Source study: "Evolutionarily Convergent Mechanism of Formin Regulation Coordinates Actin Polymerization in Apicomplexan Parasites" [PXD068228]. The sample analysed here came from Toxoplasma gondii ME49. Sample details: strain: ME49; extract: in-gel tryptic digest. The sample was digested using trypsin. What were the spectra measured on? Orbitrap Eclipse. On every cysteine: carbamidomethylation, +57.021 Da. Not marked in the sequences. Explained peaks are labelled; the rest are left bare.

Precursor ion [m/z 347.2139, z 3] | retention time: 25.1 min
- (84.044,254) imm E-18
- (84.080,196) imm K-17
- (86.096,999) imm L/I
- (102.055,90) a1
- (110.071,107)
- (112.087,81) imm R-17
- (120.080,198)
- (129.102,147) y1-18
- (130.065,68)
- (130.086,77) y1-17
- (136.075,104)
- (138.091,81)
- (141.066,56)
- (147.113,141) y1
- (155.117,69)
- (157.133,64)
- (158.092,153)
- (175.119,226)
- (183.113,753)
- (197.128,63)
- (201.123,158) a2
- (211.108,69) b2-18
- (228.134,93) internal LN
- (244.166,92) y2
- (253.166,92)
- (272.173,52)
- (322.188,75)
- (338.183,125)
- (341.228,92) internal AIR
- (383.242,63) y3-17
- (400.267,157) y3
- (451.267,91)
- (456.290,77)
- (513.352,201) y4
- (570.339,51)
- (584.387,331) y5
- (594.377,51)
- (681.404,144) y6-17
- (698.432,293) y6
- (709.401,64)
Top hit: EVLNAIRPK - 99%
Modified residues: none | Molecular formula: C46H82N14O13 | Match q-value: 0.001 | Protein match: PCI domain-containing protein (TGME49_264060, A0A125YMP5) | Protein positions: 202-210 | Organism: Toxoplasma gondii | Stretches of unproven order: E1-L3